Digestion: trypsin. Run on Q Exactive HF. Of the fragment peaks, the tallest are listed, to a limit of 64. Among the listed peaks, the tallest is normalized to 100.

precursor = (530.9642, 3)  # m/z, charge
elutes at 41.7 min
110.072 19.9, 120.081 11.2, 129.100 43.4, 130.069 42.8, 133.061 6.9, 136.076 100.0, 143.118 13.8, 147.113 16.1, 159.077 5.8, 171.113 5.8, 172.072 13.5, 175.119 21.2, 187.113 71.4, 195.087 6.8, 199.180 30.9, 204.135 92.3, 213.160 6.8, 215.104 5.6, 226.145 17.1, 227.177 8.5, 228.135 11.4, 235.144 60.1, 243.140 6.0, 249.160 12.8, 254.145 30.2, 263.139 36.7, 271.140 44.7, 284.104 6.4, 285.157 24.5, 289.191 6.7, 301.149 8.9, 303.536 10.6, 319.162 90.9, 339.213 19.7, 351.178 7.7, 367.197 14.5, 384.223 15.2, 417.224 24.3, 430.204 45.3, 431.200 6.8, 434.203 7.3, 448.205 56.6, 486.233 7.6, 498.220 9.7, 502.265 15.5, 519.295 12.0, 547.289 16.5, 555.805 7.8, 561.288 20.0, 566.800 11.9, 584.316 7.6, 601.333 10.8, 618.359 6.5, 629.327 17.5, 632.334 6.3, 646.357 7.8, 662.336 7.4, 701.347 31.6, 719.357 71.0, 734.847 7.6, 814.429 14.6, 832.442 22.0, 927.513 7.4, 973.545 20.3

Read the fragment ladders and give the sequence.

The 3+ precursor at m/z 530.9642 corresponds to a neutral mass of 1589.871 Da.

y ions in order from the C-terminus, measured from water plus a proton (19.018):
y1 147.113: +128.095 = K
y2 204.135: +57.022 = G
y3 319.162: +115.027 = D
y4 448.205: +129.043 = E
y5 561.288: +113.083 = L/I
y6 662.336: +101.048 = T
y7 719.357: +57.021 = G
y8 832.442: +113.085 = L/I
What remains between the final y ion and the whole peptide (MH+)? 758.44 = an unread stretch

b fragments, read from the N-terminus, starting with one proton (1.007):
b2 263.139: +262.132 = a mass that would fit V + Y
b 547.289: +284.150 = a mass that would fit Q + R
b 646.357: +99.068 = V

Between the cleavages of b 646.357 and y 832.442, by the precursor mass: 113.09 = L/I

Result: <gap 262.132><gap 284.150>VLLGTLEDGK, incomplete where a mass is shown. L stands for leucine or isoleucine, which have the same mass.

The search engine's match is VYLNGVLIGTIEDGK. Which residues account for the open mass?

VY accounts for the 262.132 gap (calc. 262.132).
LNG accounts for the 284.150 gap (calc. 284.148).
Whole peptide: calculated 1589.866 Da, measured 1589.871.

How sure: very high
Annotation: 136.076 Y immonium, 204.135 y2, 319.162 y3, 719.357 y7, 235.144 a2, 448.205 y4, 271.140 int. NGV, 263.139 b2, 701.347 y7-H2O, 199.180 int. LI-CO, 285.157 int. LNG, 832.442 y8, 561.288 y5, 629.327 b6-NH3, 547.289 b5, 147.113 y1, 384.223 int. LNGV, 814.429 y8-H2O, 143.118 int. IG-CO, 172.072 int. NG, 519.295 a5, 228.135 int. LN, 301.149 y3-H2O, 227.177 int. LI, 646.357 b6, 351.178 y7-H2O++, 662.336 y6, 927.513 y9-H2O, 213.160 int. VL, 618.359 a6, 171.113 int. IG, 159.077 int. GT